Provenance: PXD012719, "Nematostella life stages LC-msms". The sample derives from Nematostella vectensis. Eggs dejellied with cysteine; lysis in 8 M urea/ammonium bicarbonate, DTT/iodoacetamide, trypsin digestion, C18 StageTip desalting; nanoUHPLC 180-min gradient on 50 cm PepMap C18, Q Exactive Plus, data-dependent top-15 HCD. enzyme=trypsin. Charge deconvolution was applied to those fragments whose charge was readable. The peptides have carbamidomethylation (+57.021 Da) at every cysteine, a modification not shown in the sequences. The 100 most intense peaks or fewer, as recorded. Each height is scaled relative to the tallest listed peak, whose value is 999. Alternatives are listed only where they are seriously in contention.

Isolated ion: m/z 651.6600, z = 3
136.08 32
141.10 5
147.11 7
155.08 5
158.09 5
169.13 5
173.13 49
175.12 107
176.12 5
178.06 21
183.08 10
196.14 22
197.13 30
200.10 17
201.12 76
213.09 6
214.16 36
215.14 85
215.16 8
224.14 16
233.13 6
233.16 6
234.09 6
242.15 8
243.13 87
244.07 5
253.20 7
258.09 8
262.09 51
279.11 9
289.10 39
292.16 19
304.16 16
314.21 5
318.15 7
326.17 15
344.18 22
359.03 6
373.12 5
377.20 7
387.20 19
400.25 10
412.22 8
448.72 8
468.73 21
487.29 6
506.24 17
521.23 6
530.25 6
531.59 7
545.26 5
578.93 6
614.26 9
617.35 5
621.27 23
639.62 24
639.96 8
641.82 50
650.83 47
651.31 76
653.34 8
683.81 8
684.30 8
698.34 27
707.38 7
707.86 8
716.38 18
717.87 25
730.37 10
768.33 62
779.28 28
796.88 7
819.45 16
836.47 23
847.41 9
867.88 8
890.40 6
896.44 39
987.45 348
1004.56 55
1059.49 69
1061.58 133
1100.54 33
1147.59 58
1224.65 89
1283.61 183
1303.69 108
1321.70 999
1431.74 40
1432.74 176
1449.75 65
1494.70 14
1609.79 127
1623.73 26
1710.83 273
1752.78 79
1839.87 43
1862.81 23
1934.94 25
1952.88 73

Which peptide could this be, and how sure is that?
LETCQPYGPAPVPRPDR
Estimated probability: 99%

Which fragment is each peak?
136.08,Imm-Y
155.08,int(GP)
158.09,y1-NH3
169.13,int(PV-CO)
175.12,y1
176.12,y1 iso1
197.13,int(PV)
213.09,int(PD)
215.14,a2
234.09,int(TC-CO)
243.13,b2
244.07,int(TC-H2O)
262.09,int(TC)
289.10,int(CQ)
318.15,int(PYG)
326.17,b3-H2O
344.18,b3
387.20,y3
614.26,b5-H2O
716.38,y13-H2O++
796.88,y14-NH3++
819.45,y7-NH3
836.47,y7
847.41,y15-NH3++
1004.56,y9
1061.58,y10
1224.65,y11
1303.69,y12-H2O
1321.70,y12
1431.74,y13-H2O
1432.74,y13-NH3
1449.75,y13
1609.79,y14
1710.83,y15
1839.87,y16

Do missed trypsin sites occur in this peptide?
No site was missed.

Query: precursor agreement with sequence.
theoretical_mz=651.6598; error=+0.4 ppm.

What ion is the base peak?
m/z 1321.70 corresponds to y12, i.e. the last 12 residues (PYGPAPVPRPDR), charge 1+.

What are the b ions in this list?
b2 and b3.